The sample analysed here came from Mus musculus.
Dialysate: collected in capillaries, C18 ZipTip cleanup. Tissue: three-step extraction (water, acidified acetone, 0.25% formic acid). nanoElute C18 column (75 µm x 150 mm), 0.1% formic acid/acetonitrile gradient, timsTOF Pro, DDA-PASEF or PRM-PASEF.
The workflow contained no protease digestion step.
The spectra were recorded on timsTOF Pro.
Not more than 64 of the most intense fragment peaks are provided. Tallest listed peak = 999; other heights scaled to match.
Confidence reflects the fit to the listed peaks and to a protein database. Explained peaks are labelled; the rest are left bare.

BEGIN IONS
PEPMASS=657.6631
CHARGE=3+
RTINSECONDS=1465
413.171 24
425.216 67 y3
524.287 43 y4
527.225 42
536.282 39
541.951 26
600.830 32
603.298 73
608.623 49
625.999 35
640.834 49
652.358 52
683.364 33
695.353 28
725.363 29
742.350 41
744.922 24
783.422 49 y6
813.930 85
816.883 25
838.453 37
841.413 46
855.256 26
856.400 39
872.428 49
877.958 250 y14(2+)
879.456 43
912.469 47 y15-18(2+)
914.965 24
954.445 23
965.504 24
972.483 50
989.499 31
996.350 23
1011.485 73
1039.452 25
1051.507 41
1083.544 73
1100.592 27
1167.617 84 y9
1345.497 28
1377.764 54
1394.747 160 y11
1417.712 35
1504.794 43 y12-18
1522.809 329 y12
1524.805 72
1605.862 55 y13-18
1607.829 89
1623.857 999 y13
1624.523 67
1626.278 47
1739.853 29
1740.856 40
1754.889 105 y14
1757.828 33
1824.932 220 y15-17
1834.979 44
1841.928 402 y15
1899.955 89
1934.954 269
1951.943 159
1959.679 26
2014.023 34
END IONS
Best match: [+42.0106]-SSMTQNLREVMKVMFK (prob. 99%)
Molecular formula: C84H143N23O25S3
Calculated monoisotopic mass: 1969.9788 Da
Share of listed intensity explained: 54%
Cleavages seen: 9 of 15
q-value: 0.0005
Protein match: Acyl-coenzyme A thioesterase 13 (Acot13, Q9CQR4)
Location: 2-17
Organism: Mus musculus
Measured neutral mass: 1969.967 Da